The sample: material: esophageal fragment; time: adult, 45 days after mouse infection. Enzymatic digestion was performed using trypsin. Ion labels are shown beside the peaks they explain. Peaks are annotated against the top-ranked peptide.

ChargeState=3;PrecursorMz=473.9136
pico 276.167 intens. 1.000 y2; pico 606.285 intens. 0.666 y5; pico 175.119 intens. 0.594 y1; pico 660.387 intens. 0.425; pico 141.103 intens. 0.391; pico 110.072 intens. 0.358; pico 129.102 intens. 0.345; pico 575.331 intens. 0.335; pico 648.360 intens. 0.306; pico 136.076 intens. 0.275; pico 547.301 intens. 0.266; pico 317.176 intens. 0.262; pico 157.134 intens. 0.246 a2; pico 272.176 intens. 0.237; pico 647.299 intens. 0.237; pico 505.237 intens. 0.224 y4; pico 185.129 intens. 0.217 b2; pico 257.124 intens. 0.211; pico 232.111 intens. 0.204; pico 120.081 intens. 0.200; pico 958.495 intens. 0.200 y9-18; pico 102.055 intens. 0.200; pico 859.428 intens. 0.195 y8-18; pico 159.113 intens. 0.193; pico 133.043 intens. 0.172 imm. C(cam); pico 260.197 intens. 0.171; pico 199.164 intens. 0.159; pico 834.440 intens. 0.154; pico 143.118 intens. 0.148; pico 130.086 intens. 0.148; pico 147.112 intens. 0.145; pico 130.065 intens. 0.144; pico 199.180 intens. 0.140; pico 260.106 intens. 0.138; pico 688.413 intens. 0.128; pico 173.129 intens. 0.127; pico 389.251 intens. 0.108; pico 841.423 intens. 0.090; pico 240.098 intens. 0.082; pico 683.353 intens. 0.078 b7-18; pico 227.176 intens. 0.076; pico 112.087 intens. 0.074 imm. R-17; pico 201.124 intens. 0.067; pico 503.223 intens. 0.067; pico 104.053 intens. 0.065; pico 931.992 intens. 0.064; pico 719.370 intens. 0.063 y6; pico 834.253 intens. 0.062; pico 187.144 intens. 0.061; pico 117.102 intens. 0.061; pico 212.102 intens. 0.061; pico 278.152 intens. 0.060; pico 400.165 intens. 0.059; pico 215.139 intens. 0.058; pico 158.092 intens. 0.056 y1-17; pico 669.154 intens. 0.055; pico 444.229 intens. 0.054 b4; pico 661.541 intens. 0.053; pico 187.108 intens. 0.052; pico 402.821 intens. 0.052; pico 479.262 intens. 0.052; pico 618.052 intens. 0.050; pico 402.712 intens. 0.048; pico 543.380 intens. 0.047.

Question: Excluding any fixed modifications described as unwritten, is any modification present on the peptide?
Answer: Yes. To be listed: carbamidomethylation on C4.

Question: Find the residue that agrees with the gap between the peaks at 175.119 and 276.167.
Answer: Peak-to-peak difference 101.048; matches threonine (T), residue mass 101.048.

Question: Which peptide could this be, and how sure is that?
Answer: IAVC(cam)VGTITNDTR
Match confidence: confident